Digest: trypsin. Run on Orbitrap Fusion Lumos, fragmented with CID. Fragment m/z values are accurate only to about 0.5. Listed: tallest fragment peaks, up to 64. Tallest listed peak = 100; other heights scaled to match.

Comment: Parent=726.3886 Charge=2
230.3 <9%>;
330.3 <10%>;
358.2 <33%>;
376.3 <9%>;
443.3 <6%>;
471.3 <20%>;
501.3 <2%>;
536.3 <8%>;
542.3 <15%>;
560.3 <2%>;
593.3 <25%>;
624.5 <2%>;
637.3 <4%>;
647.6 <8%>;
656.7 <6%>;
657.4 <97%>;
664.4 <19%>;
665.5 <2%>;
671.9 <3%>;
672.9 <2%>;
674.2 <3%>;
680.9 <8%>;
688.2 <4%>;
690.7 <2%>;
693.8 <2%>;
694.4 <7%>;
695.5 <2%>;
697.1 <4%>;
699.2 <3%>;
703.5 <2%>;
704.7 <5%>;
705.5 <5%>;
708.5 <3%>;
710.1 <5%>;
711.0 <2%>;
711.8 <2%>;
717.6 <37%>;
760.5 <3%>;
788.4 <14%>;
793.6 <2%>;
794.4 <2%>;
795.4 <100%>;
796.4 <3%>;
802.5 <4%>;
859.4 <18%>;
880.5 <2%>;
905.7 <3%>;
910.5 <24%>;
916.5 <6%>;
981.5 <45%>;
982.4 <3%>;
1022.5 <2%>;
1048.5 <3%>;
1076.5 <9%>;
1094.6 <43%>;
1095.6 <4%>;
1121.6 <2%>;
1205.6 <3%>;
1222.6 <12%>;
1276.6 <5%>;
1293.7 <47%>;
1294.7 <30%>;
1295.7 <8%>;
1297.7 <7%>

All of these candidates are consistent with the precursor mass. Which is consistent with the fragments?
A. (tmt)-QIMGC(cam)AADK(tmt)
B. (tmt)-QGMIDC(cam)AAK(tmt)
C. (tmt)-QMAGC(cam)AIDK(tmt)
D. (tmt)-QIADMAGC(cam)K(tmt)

Choice D ((tmt)-QIADMAGC(cam)K(tmt)). b and y ions matched in the spectrum: 7 for A, 5 for B, 5 for C and 16 for D.

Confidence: very strong, 99%
Peak annotations: y(1) 376.3, y(2) 536.3, y(3) 593.3, y(4) 664.4, y(5) 795.4, y(6) 910.5, y(7) 981.5, y(8) 1094.6, b(1) 358.2, b(2) 471.3, b(3) 542.3, b(4) 657.4, b(5) 788.4, b(6) 859.4, b(7) 916.5, b(8) 1076.5, a(1) 330.3, a(2) 443.3, a(5) 760.5, a(8) 1048.5, precursor-H2O²⁺ 717.6, y(4) 13C 665.5, y(5) 13C 796.4, y(7) 13C 982.4, y(8) 13C 1095.6